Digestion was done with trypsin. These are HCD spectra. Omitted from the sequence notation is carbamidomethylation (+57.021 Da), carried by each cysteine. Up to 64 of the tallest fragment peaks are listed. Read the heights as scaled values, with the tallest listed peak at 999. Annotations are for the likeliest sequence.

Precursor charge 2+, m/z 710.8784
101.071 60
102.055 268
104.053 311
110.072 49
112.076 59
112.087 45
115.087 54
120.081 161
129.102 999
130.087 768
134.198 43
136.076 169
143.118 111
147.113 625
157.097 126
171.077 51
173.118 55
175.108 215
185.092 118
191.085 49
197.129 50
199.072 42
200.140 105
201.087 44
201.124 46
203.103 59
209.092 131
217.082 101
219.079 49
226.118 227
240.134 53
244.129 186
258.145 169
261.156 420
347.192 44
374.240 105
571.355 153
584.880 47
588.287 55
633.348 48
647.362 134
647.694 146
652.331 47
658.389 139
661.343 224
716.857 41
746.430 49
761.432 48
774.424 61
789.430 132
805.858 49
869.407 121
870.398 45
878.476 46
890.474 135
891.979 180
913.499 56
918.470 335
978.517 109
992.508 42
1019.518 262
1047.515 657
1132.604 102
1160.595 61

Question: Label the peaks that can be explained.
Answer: 147.113: y1, 261.156: y2, 374.240: y3, 571.355: b5, 658.389: b6, 789.430: b7, 918.470: b8, 1047.515: b9, 1160.595: b10, 129.102: y1-H2O, 130.087: y1-NH3, 244.129: y2-NH3, 761.432: a7, 890.474: a8, 1019.518: a9, 1132.604: a10, 191.085: int(SM-CO), 201.124: int(SL), 219.079: int(SM), 102.055: imm(E), 104.053: imm(M), 112.087: imm(R-NH3)

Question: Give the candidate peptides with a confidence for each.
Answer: TRSLISMEEINK - 0.98